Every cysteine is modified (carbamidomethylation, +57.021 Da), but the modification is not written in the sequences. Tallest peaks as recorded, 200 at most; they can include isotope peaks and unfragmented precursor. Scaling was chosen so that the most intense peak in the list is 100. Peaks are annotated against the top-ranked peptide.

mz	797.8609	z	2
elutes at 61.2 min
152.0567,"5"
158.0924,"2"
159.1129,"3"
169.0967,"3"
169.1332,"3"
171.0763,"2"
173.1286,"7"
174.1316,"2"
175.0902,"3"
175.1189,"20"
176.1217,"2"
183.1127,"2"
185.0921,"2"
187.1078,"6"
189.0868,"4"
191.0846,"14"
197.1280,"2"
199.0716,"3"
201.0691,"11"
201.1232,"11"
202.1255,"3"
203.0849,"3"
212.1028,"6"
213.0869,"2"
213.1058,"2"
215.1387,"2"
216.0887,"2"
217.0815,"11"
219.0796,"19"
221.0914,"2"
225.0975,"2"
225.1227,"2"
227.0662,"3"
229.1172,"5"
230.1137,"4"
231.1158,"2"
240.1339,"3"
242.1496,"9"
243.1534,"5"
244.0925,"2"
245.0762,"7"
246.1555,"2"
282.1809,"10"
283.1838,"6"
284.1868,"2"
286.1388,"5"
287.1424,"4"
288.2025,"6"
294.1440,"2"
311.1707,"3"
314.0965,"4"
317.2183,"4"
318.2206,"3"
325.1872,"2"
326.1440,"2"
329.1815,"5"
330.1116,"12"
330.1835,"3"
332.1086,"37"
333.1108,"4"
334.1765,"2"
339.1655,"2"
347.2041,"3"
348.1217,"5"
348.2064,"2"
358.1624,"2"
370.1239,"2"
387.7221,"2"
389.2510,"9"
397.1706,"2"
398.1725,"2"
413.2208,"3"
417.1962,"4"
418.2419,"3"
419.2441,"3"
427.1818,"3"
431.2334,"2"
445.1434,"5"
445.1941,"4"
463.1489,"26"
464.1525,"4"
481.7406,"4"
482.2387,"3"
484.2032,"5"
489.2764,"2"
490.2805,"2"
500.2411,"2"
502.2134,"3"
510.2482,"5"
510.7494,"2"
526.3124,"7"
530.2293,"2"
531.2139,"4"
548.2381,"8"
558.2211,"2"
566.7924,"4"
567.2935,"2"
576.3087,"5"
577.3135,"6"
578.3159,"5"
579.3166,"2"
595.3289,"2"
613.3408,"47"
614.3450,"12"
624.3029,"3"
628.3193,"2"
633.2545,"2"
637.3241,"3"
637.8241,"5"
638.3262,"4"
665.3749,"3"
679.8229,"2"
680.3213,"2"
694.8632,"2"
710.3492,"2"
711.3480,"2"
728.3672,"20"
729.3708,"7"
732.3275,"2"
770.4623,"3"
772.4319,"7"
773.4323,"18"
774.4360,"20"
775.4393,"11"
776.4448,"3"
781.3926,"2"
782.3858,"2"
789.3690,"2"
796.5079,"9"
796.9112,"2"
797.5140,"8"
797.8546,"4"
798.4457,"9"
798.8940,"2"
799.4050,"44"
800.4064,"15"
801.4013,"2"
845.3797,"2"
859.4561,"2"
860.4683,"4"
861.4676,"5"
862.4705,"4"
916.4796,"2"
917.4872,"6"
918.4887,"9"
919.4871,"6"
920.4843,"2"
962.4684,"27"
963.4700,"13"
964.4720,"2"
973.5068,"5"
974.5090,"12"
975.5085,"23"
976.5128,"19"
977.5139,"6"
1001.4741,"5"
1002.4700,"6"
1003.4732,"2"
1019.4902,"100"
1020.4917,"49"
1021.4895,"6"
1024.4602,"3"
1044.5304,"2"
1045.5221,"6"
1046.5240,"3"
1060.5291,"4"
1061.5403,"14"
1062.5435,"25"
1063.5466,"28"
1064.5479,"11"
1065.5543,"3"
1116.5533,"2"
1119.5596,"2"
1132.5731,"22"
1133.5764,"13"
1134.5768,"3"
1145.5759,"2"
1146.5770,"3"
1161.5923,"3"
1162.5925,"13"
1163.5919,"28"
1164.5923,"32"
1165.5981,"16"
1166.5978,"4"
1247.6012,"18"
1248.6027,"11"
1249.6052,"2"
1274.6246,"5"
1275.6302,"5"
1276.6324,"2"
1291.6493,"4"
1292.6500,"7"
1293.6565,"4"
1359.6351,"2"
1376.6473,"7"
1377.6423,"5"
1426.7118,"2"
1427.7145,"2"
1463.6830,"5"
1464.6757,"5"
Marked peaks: 158.09 -> y1-NH3; 175.12 -> y1; 176.12 -> y1 13C; 189.09 -> int. SE-CO; 191.08 -> a2; 197.13 -> int. TI-H2O; 199.07 -> int. SE-H2O; 201.07 -> b2-H2O; 201.12 -> int. DL-CO; 202.13 -> int. DL-CO 13C; 215.14 -> int. TI; 217.08 -> int. SE; 219.08 -> b2; 221.09 -> int. GY; 225.10 -> int. SH; 227.07 -> int. ED-H2O; 229.12 -> int. DL; 245.08 -> int. ED; 286.14 -> int. DLG; 288.20 -> y2; 314.10 -> int. SED-H2O; 326.14 -> int. SHT; 330.11 -> b3-H2O; 332.11 -> int. SED; 333.11 -> int. SED 13C; 334.18 -> int. LGY; 348.12 -> b3; 358.16 -> int. EDL; 389.25 -> y3; 445.14 -> b4-H2O; 445.19 -> int. SEDL; 463.15 -> b4; 464.15 -> b4 13C; 481.74 -> y8^2; 482.24 -> y8^2 13C; 510.25 -> y9^2; 510.75 -> y9^2 13C; 526.31 -> y4; 558.22 -> b5-H2O; 566.79 -> y10^2; 567.29 -> y10^2 13C; 595.33 -> y5-H2O; 613.34 -> y5; 614.35 -> y5 13C; 624.30 -> y11^2; 633.25 -> b6; 679.82 -> y12-H2O^2; 680.32 -> y12-H2O^2 13C; 711.35 -> y6-NH3; 728.37 -> y6; 729.37 -> y6 13C; 781.39 -> y7-H2O; 782.39 -> y7-NH3; 962.47 -> y8; 963.47 -> y8 13C; 964.47 -> y8 13C2; 1001.47 -> y9-H2O; 1002.47 -> y9-NH3; 1003.47 -> y9-NH3 13C; 1019.49 -> y9; 1020.49 -> y9 13C; 1021.49 -> y9 13C2; 1132.57 -> y10; 1133.58 -> y10 13C; 1134.58 -> y10 13C2; 1247.60 -> y11; 1248.60 -> y11 13C; 1249.61 -> y11 13C2; 1376.65 -> y12; 1377.64 -> y12 13C; 1463.68 -> y13; 1464.68 -> y13 13C
Interpretation: MSEDLGYADSHTIR
Reliability: 99%
PTMs: none
Monoisotopic mass: 1593.7093 Da
Intensity explained: 49%
Bond coverage: 12 of 13
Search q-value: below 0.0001
Precursor neutral mass: 1593.707 Da
Order not fixed by the main ion series: Y7-A8

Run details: Organisms in this study: Alteromonas macleodii and Ruegeria pomeroyi DSS-3. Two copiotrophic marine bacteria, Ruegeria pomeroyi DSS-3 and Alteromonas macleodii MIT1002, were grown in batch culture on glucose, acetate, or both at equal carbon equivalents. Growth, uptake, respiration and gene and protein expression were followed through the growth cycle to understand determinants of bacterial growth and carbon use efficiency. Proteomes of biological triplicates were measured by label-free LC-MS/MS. The digesting enzyme was trypsin. Source instrument: Orbitrap Fusion.